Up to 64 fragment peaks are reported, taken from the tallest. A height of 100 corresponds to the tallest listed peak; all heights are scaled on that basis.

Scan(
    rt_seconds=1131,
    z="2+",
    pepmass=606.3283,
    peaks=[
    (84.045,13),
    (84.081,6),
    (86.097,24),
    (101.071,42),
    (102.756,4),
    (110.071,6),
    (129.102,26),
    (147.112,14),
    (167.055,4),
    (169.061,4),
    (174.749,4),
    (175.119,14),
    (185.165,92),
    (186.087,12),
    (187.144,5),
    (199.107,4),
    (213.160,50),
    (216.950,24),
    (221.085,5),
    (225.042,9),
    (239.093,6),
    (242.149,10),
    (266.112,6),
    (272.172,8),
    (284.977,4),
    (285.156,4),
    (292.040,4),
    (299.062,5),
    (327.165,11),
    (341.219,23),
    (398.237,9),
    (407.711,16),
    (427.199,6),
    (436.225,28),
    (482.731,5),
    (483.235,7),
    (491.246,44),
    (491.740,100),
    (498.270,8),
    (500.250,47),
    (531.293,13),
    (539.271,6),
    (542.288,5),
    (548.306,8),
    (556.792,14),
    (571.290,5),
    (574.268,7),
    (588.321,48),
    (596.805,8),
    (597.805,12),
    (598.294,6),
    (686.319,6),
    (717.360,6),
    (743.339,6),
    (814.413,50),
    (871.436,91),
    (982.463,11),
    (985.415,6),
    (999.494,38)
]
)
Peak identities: y1 +K = 147.112 | y5 = 531.293 | y6 +G = 588.321 | y7 +E = 717.360 | y8 +P = 814.413 | y8++ = 407.711 | y9 +G = 871.436 | y9++ = 436.225 | y10 +Q = 999.494 | y10++ = 500.250 | y11++ +I = 556.792 | b2 +VI = 213.160 | b3 +Q = 341.219 | b4 +G = 398.237 | y1-H2O = 129.102 | y6-NH3 = 571.290 | y10-NH3 = 982.463 | y10-H2O++ = 491.246 | y10-NH3++ = 491.740 | a2 = 185.165 | precursor-NH3++ = 597.805 | int. QG = 186.087 | int. IQ = 242.149 | E-H2O immonium = 84.045 | K-NH3 immonium = 84.081 | L/I immonium = 86.097 | Q immonium = 101.071
Candidates, best first:
- VIQGPEGGGNRK	secure, 99%
PTMs: none
Theoretical neutral mass: 1210.6418 Da
Precursor mass error: +0.2 ppm
Share of listed intensity explained: 80%
Bond coverage: 8 of 11
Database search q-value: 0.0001
Protein match: Unconventional myosin-Ia (Myo1a, O88329)
Organism: Mus musculus
Precursor neutral mass: 1210.642 Da
Stretches of unproven order: G8-R11

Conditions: organism=Mus musculus. For digestion, trypsin was used. Fragmentation by HCD.